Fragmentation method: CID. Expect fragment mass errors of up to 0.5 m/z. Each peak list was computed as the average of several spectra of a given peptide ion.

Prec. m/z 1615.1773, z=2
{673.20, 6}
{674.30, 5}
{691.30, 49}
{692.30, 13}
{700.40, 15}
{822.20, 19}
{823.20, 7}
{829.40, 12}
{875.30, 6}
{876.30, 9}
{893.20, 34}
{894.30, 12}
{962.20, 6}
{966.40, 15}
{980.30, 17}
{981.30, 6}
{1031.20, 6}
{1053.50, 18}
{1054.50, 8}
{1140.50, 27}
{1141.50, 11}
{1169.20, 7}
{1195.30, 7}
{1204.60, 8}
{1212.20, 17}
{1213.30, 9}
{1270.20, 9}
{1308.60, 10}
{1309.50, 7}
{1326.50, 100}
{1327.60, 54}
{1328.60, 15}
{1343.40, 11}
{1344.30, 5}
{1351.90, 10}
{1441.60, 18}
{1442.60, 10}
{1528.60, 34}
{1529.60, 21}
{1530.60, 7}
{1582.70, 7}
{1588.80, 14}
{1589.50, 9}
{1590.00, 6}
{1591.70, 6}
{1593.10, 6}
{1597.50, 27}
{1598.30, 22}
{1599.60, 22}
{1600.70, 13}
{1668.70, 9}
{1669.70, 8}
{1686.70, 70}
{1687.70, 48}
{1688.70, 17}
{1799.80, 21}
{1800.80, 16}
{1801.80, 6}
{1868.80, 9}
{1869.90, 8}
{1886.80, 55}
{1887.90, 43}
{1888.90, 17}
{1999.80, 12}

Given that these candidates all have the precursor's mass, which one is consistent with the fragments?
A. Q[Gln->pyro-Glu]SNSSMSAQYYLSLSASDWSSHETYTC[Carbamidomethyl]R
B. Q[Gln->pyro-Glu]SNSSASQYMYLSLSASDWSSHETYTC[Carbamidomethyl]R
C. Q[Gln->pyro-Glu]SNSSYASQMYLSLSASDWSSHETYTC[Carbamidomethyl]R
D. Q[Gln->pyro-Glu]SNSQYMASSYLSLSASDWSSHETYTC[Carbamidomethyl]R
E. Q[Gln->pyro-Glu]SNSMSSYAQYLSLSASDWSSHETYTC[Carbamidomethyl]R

Q[Gln->pyro-Glu]SNSQYMASSYLSLSASDWSSHETYTC[Carbamidomethyl]R, listed as D.

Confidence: 99%
Assigned peaks:
m/z 700.40: y5
m/z 829.40: y6
m/z 966.40: y7
m/z 1053.50: y8
m/z 1140.50: y9
m/z 1441.60: y11
m/z 1528.60: y12
m/z 1599.60: y13
m/z 1686.70: y14
m/z 1799.80: y15
m/z 1886.80: y16
m/z 1999.80: y17
m/z 1169.20: y20^2
m/z 1204.60: y21^2
m/z 1270.20: y22^2
m/z 1351.90: y23^2
m/z 691.30: b6
m/z 822.20: b7
m/z 893.20: b8
m/z 980.30: b9
m/z 1308.60: y10-18
m/z 1582.70: y13-17
m/z 1668.70: y14-18
m/z 1868.80: y16-18
m/z 673.20: b6-18
m/z 875.30: b8-18
m/z 876.30: b8-17
m/z 1326.50: y10 or b12-17
m/z 692.30: b6 M+1
m/z 823.20: b7 M+1
m/z 894.30: b8 M+1
m/z 981.30: b9 M+1
m/z 1054.50: y8 M+1
m/z 1141.50: y9 M+1
m/z 1442.60: y11 M+1
m/z 1529.60: y12 M+1
m/z 1600.70: y13 M+1
m/z 1687.70: y14 M+1
m/z 1800.80: y15 M+1
m/z 1869.90: y16-18 M+1
m/z 1887.90: y16 M+1